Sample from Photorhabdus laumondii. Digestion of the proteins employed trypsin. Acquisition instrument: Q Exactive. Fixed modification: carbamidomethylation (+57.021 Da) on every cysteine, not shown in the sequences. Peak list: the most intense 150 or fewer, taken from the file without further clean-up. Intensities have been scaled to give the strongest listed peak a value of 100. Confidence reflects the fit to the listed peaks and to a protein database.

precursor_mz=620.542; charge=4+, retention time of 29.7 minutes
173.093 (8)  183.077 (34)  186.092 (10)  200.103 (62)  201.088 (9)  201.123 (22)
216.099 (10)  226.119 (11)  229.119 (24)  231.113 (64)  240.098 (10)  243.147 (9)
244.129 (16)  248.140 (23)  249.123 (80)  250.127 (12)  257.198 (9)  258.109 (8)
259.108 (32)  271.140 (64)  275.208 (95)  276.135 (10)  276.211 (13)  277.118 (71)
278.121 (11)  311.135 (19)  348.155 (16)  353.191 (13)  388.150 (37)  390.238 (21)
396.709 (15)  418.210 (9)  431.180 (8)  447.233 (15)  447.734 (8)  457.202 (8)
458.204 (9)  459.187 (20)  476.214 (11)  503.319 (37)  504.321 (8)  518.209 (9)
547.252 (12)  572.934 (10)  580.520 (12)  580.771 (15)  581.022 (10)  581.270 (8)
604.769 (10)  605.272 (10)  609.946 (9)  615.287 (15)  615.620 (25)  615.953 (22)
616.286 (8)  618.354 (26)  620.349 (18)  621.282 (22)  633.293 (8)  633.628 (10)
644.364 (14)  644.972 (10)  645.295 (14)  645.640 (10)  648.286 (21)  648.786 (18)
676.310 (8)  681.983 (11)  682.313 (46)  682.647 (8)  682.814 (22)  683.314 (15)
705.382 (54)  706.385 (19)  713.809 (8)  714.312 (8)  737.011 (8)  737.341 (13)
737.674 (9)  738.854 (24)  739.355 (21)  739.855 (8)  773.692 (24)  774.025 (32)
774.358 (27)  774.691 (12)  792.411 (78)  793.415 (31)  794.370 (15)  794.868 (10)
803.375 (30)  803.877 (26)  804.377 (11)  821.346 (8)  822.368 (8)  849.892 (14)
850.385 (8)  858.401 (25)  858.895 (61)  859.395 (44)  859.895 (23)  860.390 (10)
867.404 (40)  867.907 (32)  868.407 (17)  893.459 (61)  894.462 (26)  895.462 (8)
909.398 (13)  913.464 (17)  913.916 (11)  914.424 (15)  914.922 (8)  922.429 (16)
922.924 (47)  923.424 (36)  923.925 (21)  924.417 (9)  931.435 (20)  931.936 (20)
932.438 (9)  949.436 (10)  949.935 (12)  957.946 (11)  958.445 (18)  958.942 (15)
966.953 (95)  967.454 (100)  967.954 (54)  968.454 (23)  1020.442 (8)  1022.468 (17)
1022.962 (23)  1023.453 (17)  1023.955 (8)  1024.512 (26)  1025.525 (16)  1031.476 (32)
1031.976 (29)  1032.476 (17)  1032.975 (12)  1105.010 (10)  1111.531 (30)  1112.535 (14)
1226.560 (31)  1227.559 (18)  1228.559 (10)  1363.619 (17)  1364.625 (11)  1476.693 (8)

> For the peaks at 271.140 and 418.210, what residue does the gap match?
Spacing 147.070 -> phenylalanine (F), residue mass 147.068.

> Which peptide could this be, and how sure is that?
AAQFEAQQELHDSMTSSDLDKK
Confidence: near certain
Could also be: nothing close

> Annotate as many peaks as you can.
967.45 [y17++ 13C] | 275.21 [y2] | 966.95 [y17++] | 249.12 [int FE-CO] | 792.41 [y7] | 277.12 [int FE] | 271.14 [b3] | 200.10 [int AQ] | 893.46 [y8] | 858.90 [y15-NH3++] | 967.95 [y17++ 13C2] | 705.38 [y6] | 682.31 [y12++] | 859.40 [y15-NH3++ 13C] | 867.40 [y15++] | 503.32 [y4] | 183.08 [int EA-H2O] | 1031.48 [y18++] | 867.91 [y15++ 13C] | 259.11 [int FE-H2O] | 793.42 [y7 13C] | 1226.56 [y11] | 1111.53 [y10] | 803.38 [y14++] | 1031.98 [y18++ 13C] | 803.88 [y14++ 13C] | 894.46 [y8 13C] | 858.40 [y15-H2O++] | 229.12 [int DL] | 738.85 [y13++] | 859.90 [y15-NH3++ 13C2] | 1022.96 [y18-H2O++ 13C] | 968.45 [y17++ 13C3] | 248.14 [int QF-CO] | 201.12 [int DL-CO] | 682.81 [y12++ 13C] | 390.24 [y3] | 739.36 [y13++ 13C] | 706.39 [y6 13C] | 958.45 [y17-NH3++] | 1227.56 [y11 13C] | 868.41 [y15++ 13C2] | 1022.47 [y18-H2O++] | 1023.45 [y18-H2O++ 13C2] | 1363.62 [y12] | 1032.48 [y18++ 13C2] | 244.13 [int DK] | 348.16 [int FEA] | 396.71 [y7++] | 794.37 [y14-H2O++] | 958.94 [y17-NH3++ 13C] | 447.23 [y8++] | 683.31 [y12++ 13C2] | 1112.54 [y10 13C] | 737.34 [y19+++ 13C] | 276.21 [y2 13C] | 353.19 [y6++] | 250.13 [int FE-CO 13C] | 1032.98 [y18++ 13C3] | 547.25 [b5] | 957.95 [y17-H2O++] | 804.38 [y14++ 13C2] | 1364.63 [y12 13C] | 278.12 [int FE 13C] | 476.21 [int AQFE] | 794.87 [y14-H2O++ 13C] | 240.10 [int QE-H2O] | 644.97 [y17+++] | 1105.01 [y19++] | 1228.56 [y11 13C2] | 860.39 [y15-NH3++ 13C3] | 276.14 [int QF] | 257.20 [y2-H2O] | 418.21 [b4] | 201.09 [int EA] | 737.67 [y19+++ 13C2] | 243.15 [a3] | 457.20 [int EAQQ] | 173.09 [int EA-CO] | 895.46 [y8 13C2] | 258.11 [int QE] | 431.18 [int SDLD] | 1476.69 [y13] | 447.73 [y8++ 13C] | 504.32 [y4 13C] | 1023.96 [y18-H2O++ 13C3] | 737.01 [y19+++] | 739.86 [y13++ 13C2]

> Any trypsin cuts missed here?
1, after K21.

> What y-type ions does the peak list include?
y2, y3, y4, y6, y7, y8, y10, y11, y12, y13, y14, y15, y17, y18 and y19.

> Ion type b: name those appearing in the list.
b3, b4 and b5.

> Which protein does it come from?
PspA/IM30 family protein (GPY51_15470, A0A6L9JN24), residues 183 to 204.